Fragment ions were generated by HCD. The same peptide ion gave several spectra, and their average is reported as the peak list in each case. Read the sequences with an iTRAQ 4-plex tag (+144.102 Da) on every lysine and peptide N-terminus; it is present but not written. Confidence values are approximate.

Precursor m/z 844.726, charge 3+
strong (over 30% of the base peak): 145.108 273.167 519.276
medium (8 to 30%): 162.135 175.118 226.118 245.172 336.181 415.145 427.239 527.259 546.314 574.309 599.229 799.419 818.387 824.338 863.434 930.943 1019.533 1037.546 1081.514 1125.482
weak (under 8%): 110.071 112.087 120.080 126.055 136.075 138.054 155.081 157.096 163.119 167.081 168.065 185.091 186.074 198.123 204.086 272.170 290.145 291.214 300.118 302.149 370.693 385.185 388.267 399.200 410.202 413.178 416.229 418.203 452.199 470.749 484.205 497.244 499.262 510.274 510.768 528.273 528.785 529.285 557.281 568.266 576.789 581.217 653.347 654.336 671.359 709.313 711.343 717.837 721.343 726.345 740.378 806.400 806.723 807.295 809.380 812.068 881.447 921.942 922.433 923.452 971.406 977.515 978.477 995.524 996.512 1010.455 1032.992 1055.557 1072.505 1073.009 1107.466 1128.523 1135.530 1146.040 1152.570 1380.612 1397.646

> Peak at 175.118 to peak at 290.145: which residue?
Gap: 115.027 | Match: aspartate (D) | Residue mass: 115.027

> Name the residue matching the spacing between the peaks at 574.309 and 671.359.
The step is 97.050; proline (P) has residue mass 97.053 and matches it.

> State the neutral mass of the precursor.
2531.156 Da [(m/z − 1.00728) × 3].

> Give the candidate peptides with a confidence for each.
1. QPGFPQPSPSDDPSLS[+79.9663]PRQDR	98%

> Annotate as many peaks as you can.
112.087  immonium R-NH3
120.080  immonium F
145.108  whole tag
155.081  int PG
157.096  int PS-CO
167.081  int PS-H2O
175.118  y1
185.091  int PS
198.123  int PQ-CO
226.118  int PQ
245.172  a1
273.167  b1
290.145  y2
300.118  int PSD
302.149  int PGF
336.181  y5²⁺
370.693  y6-H3PO4²⁺
399.200  int PGFP
410.202  int PQPS
415.145  int PSDD
418.203  y3
427.239  b3
470.749  y8-H3PO4²⁺
484.205  int PSPSD
497.244  int PRQD
519.276  y9-H3PO4²⁺
527.259  int PGFPQ
546.314  a4
557.281  b4-NH3
568.266  y9²⁺
574.309  b4
576.789  y10-H3PO4²⁺
599.229  int PSPSDD
653.347  b5-H2O
654.336  b5-NH3
671.359  b5
726.345  y13-H3PO4²⁺
740.378  y6-H3PO4
799.419  b6
812.068  prec-H3PO4³⁺
818.387  y15-H3PO4²⁺
930.943  y17-H3PO4²⁺
1032.992  y19-H3PO4²⁺
1037.546  y9-H3PO4
1081.514  y20-H3PO4²⁺
1135.530  y9
1152.570  y10-H3PO4
1380.612  b12-NH3
1397.646  b12

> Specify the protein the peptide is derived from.
Protein phosphatase 1 regulatory subunit 14A (Ppp1r14a, Q91VC7), residues 121 to 141.

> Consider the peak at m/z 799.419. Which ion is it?
Ion: b6. m/z: 799.419. Corresponds to the first 6 residues (QPGFPQ), charge 1+.